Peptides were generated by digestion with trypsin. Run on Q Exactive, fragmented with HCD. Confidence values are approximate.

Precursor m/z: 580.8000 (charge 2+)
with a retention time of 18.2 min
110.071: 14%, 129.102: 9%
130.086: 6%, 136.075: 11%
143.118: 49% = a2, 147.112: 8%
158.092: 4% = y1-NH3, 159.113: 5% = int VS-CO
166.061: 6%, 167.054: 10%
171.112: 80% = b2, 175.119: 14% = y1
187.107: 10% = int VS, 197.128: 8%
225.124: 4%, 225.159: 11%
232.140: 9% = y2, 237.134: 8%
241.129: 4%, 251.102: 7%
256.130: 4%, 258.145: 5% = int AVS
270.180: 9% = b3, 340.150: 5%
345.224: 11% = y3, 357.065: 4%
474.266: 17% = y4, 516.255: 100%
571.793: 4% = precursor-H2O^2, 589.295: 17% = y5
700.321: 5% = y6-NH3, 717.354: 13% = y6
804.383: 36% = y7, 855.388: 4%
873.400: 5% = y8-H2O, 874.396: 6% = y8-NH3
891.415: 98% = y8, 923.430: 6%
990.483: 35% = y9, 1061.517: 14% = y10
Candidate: VAVSSQDELGR
Certainty: firm, 99%
Runners-up: none
Theoretical neutral mass: 1159.5833 Da
Backbone bonds with an ion: 10 of 10
Observed mass: 1159.585 Da
Order not fixed by the main ion series: none